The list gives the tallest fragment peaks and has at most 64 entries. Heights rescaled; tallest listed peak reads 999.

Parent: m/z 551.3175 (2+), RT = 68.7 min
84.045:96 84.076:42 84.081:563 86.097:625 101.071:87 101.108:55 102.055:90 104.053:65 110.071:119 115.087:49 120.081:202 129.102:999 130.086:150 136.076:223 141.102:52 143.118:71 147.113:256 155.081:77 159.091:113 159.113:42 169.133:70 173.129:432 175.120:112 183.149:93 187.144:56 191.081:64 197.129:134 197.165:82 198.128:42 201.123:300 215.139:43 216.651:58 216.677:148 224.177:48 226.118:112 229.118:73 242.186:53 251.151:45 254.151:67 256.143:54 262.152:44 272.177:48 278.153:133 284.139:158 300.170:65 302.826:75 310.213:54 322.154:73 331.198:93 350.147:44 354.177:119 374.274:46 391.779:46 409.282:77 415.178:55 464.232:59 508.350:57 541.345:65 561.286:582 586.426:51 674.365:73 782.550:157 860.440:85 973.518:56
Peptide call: KLWIPWMK (prob. 0.99)
Chemical formula: C56H84N12O9S
Calculated mass: 1100.6205 Da
Mass error: -0.0 ppm
Intensity explained: 48%
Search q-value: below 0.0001
Protein: Filamin A-interacting protein 1-like (Filip1l, Q6P6L0)
Position in protein: 858-865
Observed mass: 1100.620 Da
Order taken from the database: none
Peak assignments:
mz,ion
129.10,y1-H2O+
86.10,imm. L/I
561.29,y4+
84.08,imm. K-NH3
147.11,y1+
130.09,y1-NH3+
278.15,y2+
159.09,imm. W
860.44,y6+
674.37,y5+
104.05,imm. M
541.35,b4+
464.23,y3+
973.52,y7+
415.18,int. PWM
101.11,a1+
242.19,b2+
224.18,b2-H2O+

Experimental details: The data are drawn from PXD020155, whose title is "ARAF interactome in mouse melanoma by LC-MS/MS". The sample comes from Mus musculus. Experimental condition: strain: NRAS-mutated mouse melanoma cells; material: cultured melanoma cells; medium: HAM F-12 with 10% fetal bovine serum; extract: anti-ARAF immunoprecipitation, on-bead tryptic digest. The proteins underwent trypsin digestion. MS2 spectra: HCD, acquired on Q Exactive HF-X.